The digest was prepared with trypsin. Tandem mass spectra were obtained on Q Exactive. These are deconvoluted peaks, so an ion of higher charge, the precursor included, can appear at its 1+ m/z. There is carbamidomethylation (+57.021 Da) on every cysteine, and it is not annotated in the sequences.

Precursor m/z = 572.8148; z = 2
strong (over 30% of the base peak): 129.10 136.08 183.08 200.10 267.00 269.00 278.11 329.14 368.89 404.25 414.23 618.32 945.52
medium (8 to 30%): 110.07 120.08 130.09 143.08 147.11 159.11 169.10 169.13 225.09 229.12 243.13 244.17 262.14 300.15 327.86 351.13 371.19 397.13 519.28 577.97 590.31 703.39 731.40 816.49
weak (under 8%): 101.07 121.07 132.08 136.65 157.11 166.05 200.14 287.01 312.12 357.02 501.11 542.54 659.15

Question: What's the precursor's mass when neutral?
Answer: A neutral mass of 1143.615 Da follows from (m/z − 1.00728) × 2.

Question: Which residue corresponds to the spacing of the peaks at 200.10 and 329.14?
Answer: The gap comes to 129.04. The residue that fits is glutamate (E), residue mass 129.04.

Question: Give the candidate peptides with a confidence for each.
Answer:
* AQELIAN(+0.98)SGLK: 99%

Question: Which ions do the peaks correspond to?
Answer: 183.08 = b2-NH3; 404.25 = y4; 200.10 = b2; 329.14 = b3; 129.10 = y1-H2O; 945.52 = y9; 147.11 = y1; 590.31 = y6; 300.15 = int IAN(+0.98); 703.39 = y7; 519.28 = y5; 371.19 = int QEL; 130.09 = y1-NH3; 816.49 = y8; 312.12 = b3-NH3; 101.07 = Q immonium

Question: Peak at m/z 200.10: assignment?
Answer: The peak at m/z 200.10 is the ion b2, which here means the first 2 residues (AQ), charge 1+.

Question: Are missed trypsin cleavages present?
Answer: Count: 0.

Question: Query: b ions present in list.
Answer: b2 and b3.

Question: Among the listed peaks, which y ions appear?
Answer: y1, y4, y5, y6, y7, y8 and y9.